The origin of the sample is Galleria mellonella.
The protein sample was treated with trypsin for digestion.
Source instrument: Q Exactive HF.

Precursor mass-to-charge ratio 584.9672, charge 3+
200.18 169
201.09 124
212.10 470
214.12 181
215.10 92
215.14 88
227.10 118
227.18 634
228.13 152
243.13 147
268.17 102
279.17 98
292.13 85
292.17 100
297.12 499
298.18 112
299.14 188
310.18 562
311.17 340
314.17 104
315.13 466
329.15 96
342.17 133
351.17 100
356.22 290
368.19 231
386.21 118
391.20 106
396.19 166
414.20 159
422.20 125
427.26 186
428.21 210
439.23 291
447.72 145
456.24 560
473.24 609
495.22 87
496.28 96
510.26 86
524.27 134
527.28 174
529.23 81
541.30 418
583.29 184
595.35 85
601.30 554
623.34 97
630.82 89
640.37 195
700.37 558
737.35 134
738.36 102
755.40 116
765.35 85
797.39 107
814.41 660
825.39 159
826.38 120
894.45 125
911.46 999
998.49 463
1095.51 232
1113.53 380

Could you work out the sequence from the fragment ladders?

Precursor m/z = 584.9672, charge = 3+, neutral mass = 1751.880 Da.

y ions read from the C-terminal end; the starting point is water plus a proton (19.018):
y2 310.18: +291.16 = a gap consistent with K + Y
y3 473.24: +163.06 = Y
y4 601.30: +128.06 = Q
y5 700.37: +99.07 = V
y6 814.41: +114.04 = N
y7 911.46: +97.05 = P
y8 998.49: +87.03 = S
y9 1113.53: +115.04 = D
End of the y ladder to MH+: 639.36 = an unresolved gap

The b series goes from the N-terminus, and its starting value is a proton (1.007):
b2 227.18: +226.17 = perhaps L/I + L/I
b3 356.22: +129.04 = E
b4 427.26: +71.04 = A
b5 541.30: +114.04 = N
b6 640.37: +99.07 = V
b7 755.40: +115.03 = D

Reading, N- to C-terminus: [gap 226.17]EANVDSPNVQY[gap 291.16] (unresolved stretches are given as masses).

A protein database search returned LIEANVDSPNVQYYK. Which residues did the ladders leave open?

226.17 Da is LI, whose residues add up to 226.168.
291.16 Da is YK, whose residues add up to 291.158.
The whole peptide comes to 1751.873 Da, against 1751.880 measured.

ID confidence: 0.99
Explained peaks: 310.18 [y2], 473.24 [y3], 601.30 [y4], 700.37 [y5], 814.41 [y6], 911.46 [y7], 456.24 [y7^2], 998.49 [y8], 1113.53 [y9], 227.18 [b2], 356.22 [b3], 427.26 [b4], 541.30 [b5], 640.37 [b6], 755.40 [b7], 292.17 [y2-18], 583.29 [y4-18], 342.17 [y5-17^2], 797.39 [y6-17], 894.45 [y7-17], 447.72 [y7-17^2], 1095.51 [y9-18], 524.27 [b5-17], 623.34 [b6-17], 738.36 [b7-17], 201.09 [EA internal], 212.10 [PN internal], 214.12 [NV internal], 215.10 [VD internal], 215.14 [IE-28 internal], 228.13 [VQ internal], 243.13 [IE internal], 292.13 [QY internal], 297.12 [EAN-18 internal], 311.17 [PNV internal], 314.17 [IEA internal], 315.13 [EAN internal], 329.15 [NVD internal], 391.20 [VQY internal], 414.20 [EANV internal], 428.21 [IEAN internal], 439.23 [PNVQ internal], 765.35 [PNVQYY internal]